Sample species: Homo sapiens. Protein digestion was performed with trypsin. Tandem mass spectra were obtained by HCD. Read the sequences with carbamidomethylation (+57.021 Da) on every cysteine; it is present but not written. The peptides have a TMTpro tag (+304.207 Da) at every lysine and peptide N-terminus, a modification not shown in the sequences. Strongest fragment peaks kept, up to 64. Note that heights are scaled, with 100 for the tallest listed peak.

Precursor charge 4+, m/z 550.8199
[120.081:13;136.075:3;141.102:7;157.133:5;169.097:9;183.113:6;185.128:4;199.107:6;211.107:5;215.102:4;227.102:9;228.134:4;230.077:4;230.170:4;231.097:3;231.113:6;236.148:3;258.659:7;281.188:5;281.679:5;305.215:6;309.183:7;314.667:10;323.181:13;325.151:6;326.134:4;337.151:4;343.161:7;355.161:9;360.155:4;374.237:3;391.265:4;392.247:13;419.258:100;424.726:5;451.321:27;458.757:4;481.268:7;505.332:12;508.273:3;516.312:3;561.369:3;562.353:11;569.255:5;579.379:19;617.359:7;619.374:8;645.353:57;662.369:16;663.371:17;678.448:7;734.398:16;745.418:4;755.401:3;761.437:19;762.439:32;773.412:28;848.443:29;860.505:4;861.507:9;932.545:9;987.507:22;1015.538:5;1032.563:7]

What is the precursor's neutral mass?
Using (m/z − 1.00728) × 4, the mass is 2199.250 Da.

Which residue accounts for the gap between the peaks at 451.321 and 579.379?
The interval measures 128.058 and matches glutamine (Q), residue mass 128.059.

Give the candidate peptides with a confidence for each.
SINDNIAIFTEVQK [very high, 99%]

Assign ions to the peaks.
120.081 immonium F, 281.679 y2-NH3^2, 305.215 tag ion, 343.161 internal IND, 392.247 b1, 451.321 y1, 505.332 b2, 561.369 y2-H2O, 562.353 y2-NH3, 579.379 y2, 619.374 b3, 678.448 y3, 734.398 b4, 848.443 b5, 1015.538 b7-NH3, 1032.563 b7

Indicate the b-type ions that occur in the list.
b1, b2, b3, b4, b5 and b7.

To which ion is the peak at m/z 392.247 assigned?
m/z 392.247 is due to b1, that is, the first residue (S), charge 1+.

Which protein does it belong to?
Cytoskeleton-associated protein 4 (CKAP4, Q07065), residues 247 to 260.

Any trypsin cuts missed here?
Missed cleavages: none.